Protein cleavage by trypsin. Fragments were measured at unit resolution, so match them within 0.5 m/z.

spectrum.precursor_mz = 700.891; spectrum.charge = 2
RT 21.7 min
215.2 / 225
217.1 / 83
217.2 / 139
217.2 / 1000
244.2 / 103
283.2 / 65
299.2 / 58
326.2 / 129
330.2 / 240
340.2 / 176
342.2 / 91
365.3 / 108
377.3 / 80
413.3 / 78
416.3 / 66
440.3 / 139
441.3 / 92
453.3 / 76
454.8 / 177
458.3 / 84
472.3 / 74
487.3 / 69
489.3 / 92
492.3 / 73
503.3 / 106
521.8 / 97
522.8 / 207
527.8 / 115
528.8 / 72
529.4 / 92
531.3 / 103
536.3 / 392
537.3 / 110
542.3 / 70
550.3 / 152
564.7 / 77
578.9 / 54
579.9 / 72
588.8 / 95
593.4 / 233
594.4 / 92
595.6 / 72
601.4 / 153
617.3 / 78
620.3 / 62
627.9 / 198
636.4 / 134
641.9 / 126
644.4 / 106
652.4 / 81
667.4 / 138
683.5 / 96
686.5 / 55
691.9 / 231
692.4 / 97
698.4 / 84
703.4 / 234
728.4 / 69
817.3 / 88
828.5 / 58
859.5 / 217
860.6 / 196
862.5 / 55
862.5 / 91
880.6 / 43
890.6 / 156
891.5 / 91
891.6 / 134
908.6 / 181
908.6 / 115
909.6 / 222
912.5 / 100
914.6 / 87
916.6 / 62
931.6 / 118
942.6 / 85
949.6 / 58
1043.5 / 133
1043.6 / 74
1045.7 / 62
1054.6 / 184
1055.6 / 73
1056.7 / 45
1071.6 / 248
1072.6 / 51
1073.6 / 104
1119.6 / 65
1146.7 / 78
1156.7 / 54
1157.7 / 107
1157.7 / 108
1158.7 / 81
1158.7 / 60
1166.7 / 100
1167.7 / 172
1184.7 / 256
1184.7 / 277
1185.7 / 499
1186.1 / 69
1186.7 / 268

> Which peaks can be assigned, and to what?
| m/z | ion |
|---|---|
| 217.2 | y2 +PT |
| 703.4 | y6 |
| 859.5 | y7 +R |
| 1043.5 | y9 +LA |
| 1158.7 | y10 +D |
| 579.9 | y10²⁺ |
| 636.4 | y11²⁺ +L |
| 542.3 | b5 |
| 698.4 | b6 +R |
| 908.6 | b8 +PI |
| 1071.6 | b9 +Y |
| 536.3 | b9²⁺ |
| 1184.7 | b10 +L |
| 912.5 | y8-H2O |
| 340.2 | b3-H2O |
| 453.3 | b4-H2O |
| 890.6 | b8-H2O |
| 1054.6 | b9-NH3 |
| 1166.7 | b10-H2O |
| 1167.7 | b10-NH3 |
| 215.2 | a2 |
| 880.6 | a8 |
| 1156.7 | a10 |
| 330.2 | y3 or a3 |
| 691.9 | parent-H2O²⁺ |
| 1055.6 | b9-NH3+i |
| 1072.6 | b9+i |

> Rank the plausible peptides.
ELDLARPIYLPT (99%)

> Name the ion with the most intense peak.
The peak at m/z 217.2 is the ion y2, which here means the last 2 residues (PT), charge 1+.

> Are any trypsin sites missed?
None were missed.

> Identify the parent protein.
S-adenosylmethionine synthase 2 (SAM2, P19358), residues 352 to 363; it is shared, with other genes numbering 1.

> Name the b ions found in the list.
b5, b6, b8, b9 and b10.